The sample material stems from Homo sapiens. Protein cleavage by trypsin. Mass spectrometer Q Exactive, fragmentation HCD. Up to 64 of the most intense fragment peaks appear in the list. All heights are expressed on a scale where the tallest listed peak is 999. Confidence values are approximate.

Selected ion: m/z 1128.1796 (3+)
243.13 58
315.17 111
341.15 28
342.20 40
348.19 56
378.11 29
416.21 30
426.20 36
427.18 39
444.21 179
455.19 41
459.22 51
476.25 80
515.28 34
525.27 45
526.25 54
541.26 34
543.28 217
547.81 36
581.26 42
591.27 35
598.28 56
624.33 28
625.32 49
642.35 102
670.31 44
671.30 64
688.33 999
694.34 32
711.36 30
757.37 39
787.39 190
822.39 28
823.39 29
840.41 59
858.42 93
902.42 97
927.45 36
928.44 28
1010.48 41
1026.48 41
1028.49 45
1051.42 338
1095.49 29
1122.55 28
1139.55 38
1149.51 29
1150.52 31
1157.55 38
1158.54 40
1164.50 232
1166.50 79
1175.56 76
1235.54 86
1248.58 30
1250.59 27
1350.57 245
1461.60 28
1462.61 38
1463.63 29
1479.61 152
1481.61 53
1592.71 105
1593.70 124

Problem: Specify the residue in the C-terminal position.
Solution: Residue: lysine (K).

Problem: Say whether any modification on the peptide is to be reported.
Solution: Yes, as follows: deamidation on N20 and methylthio (MMTS) blocking on C23.

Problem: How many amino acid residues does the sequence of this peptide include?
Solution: 31 residues in total.

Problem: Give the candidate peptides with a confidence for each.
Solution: SNLEVVDTSTFGPESNILEN(deam)AIC(mmts)DVPDQNSK
Match confidence: 0.99

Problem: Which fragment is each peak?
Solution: 348.19 -> y3 +NSK; 476.25 -> y4 +Q; 591.27 -> y5 +D; 688.33 -> y6 +P; 787.39 -> y7 +V; 902.42 -> y8 +D; 1051.42 -> y9 +C(mmts); 1164.50 -> y10 +I; 1235.54 -> y11 +A; 1350.57 -> y12 +N(deam); 1479.61 -> y13 +E; 1095.49 -> y20++; 315.17 -> b3 +SNL; 444.21 -> b4 +E; 543.28 -> b5 +V; 642.35 -> b6 +V; 757.37 -> b7 +D; 858.42 -> b8 +T; 1250.59 -> b12; 459.22 -> y4-NH3; 670.31 -> y6-H2O; 671.30 -> y6-NH3; 1461.60 -> y13-H2O; 426.20 -> b4-H2O; 427.18 -> b4-NH3; 525.27 -> b5-H2O; 526.25 -> b5-NH3; 624.33 -> b6-H2O; 625.32 -> b6-NH3; 840.41 -> b8-H2O; 927.45 -> b9-H2O; 1028.49 -> b10-H2O; 1175.56 -> b11-H2O; 416.21 -> a4; 515.28 -> a5; 243.13 -> internal LE; 341.15 -> internal PDQ; 342.20 -> internal LEV; 378.11 -> internal IC(mmts)D; 455.19 -> internal PDQN; 541.26 -> internal PESNI; 1462.61 -> y13-H2O isotope

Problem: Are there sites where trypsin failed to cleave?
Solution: Zero missed sites.

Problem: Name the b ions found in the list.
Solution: b3, b4, b5, b6, b7, b8 and b12.

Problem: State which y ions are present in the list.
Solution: y3, y4, y5, y6, y7, y8, y9, y10, y11, y12, y13 and y20.

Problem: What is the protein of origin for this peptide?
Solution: PHD finger protein 3 (PHF3, Q92576), residues 419 to 449.